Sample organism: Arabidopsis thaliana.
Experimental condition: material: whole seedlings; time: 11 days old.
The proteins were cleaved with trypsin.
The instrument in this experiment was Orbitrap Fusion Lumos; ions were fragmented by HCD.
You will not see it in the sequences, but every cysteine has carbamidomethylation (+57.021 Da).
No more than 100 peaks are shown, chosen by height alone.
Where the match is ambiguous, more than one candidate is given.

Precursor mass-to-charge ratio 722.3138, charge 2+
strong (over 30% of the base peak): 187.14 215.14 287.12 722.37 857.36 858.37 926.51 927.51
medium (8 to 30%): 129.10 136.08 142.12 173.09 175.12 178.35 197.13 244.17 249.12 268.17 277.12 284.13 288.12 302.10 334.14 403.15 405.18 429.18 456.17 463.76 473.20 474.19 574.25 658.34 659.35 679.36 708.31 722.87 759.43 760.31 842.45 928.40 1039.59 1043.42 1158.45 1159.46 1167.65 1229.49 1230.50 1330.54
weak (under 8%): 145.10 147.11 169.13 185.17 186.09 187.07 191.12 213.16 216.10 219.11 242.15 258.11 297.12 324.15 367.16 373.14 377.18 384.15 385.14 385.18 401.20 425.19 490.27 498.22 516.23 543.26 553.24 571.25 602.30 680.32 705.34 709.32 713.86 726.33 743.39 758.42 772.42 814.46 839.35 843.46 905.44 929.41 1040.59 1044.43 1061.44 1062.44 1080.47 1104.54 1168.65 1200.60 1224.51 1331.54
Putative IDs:
- ITADDAPGETWHM, secure, 99%
Molecular formula: C62H90N16O22S
Matched intensity: 45%
Bonds covered: 10 of 12
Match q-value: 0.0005
Measured neutral mass: 1442.613 Da
Termini: one end was not made by the enzyme
Residues the ladder does not order: G8-E9, H12-M13
Assignments:
ion	m/z
a2	187.14
b2-H2O	197.13
b2	215.14
b3-H2O	268.17
int. DAP	284.13
y2	287.12
int. TAD	288.12
int. ADD	302.10
int. ADDA	373.14
int. PGET	385.18
b4	401.20
int. TADD	403.15
int. TWH	425.19
y7^2+	429.18
y3	473.20
b5-H2O	498.22
b5	516.23
int. PGETW	571.25
y4	574.25
int. PGETWH	708.31
int. PGETWH 13C	709.32
y6	760.31
y7-H2O	839.35
y7	857.36
y7 13C	858.37
y8	928.40
y8 13C	929.41
y9	1043.42
y9 13C	1044.43
y10	1158.45
y10 13C	1159.46
y11	1229.49
y11 13C	1230.50
y12	1330.54
y12 13C	1331.54